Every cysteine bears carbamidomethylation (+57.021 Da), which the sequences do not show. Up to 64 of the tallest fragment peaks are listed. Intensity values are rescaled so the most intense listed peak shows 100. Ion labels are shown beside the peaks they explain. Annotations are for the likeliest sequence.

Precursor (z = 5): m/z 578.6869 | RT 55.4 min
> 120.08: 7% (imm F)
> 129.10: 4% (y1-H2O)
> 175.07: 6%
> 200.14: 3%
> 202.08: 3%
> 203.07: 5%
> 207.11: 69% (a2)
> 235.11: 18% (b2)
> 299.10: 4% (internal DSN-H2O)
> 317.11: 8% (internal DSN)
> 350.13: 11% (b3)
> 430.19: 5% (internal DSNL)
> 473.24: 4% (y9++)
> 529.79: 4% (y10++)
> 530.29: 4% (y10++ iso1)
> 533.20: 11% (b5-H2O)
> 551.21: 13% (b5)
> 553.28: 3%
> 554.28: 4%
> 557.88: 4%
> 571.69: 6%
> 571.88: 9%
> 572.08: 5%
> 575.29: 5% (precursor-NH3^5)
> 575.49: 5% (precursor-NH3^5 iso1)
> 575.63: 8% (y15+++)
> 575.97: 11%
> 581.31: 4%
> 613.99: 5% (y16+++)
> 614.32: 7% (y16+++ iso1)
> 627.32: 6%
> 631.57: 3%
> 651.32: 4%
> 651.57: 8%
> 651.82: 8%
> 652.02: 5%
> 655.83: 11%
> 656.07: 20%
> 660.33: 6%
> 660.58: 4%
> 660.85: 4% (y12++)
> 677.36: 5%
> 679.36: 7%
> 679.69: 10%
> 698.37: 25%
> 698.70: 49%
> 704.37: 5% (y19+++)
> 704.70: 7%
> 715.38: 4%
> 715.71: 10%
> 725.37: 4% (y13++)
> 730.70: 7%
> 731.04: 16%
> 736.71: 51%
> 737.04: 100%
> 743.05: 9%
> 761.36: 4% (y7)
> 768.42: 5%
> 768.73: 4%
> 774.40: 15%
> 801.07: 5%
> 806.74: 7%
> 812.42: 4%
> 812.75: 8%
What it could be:
* SFDSNLDGTLDFKEYVIALHM(ox)TTAGK: 90%
Modifications: oxidation on M21 | Formula: C128H197N31O43S | Monoisotopic mass: 2888.3902 Da | Cleavages seen: 11 of 25 | Species: Homo sapiens | Measured neutral mass: 2888.398 Da | Order taken from the database: S1-F2, S4-N5, L6-D7, G8-L10, F12-K13, Y15-V16, A18-L19, H20-K26

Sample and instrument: Sample: Homo sapiens. Protease used: trypsin. Precursor fragmentation: HCD.